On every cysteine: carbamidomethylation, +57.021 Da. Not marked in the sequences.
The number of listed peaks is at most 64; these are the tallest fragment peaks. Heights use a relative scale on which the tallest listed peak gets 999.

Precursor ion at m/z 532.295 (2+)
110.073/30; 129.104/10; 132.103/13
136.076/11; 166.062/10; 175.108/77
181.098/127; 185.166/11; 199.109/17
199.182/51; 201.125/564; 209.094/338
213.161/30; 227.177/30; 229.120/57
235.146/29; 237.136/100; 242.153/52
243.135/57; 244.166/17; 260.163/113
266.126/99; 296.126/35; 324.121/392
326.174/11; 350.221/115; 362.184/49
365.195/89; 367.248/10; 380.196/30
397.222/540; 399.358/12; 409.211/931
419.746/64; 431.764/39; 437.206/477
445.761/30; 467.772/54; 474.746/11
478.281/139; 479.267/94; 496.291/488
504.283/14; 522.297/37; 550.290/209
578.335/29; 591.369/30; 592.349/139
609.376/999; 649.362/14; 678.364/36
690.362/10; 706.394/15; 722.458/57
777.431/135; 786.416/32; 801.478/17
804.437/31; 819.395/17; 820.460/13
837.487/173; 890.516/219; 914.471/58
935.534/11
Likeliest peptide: EPDILVHQL
How sure: 99%
Modified residues: none
Matched intensity: 74%
Bonds covered: 8 of 8
Source protein: Transketolase-like protein 2 (TKTL2, Q9H0I9)
Location: 583-591
Protein's organism: Homo sapiens
Ion assignments:
| m/z | ion |
|---|---|
| 110.073 | Imm-H |
| 132.103 | y1 |
| 185.166 | internal LV-CO |
| 199.109 | a2 |
| 199.182 | internal IL-CO |
| 201.125 | internal DI-CO |
| 209.094 | b2-H2O |
| 213.161 | internal LV |
| 227.177 | internal IL |
| 229.120 | internal DI |
| 237.136 | internal VH |
| 242.153 | y2-H2O |
| 243.135 | y2-NH3 |
| 260.163 | y2 |
| 266.126 | internal HQ |
| 324.121 | b3-H2O |
| 326.174 | internal PDI |
| 350.221 | internal LVH |
| 365.195 | internal VHQ |
| 380.196 | y3-NH3 |
| 397.222 | y3 |
| 437.206 | b4-H2O |
| 467.772 | y8++ |
| 478.281 | y4-H2O |
| 479.267 | y4-NH3 |
| 496.291 | y4 |
| 550.290 | b5-H2O |
| 592.349 | y5-NH3 |
| 609.376 | y5 |
| 649.362 | b6-H2O |
| 722.458 | y6 |
| 786.416 | b7-H2O |
| 804.437 | b7 |
| 820.460 | y7-NH3 |
| 837.487 | y7 |
| 914.471 | b8-H2O |

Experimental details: This sample is of Homo sapiens origin. Fragmentation: HCD.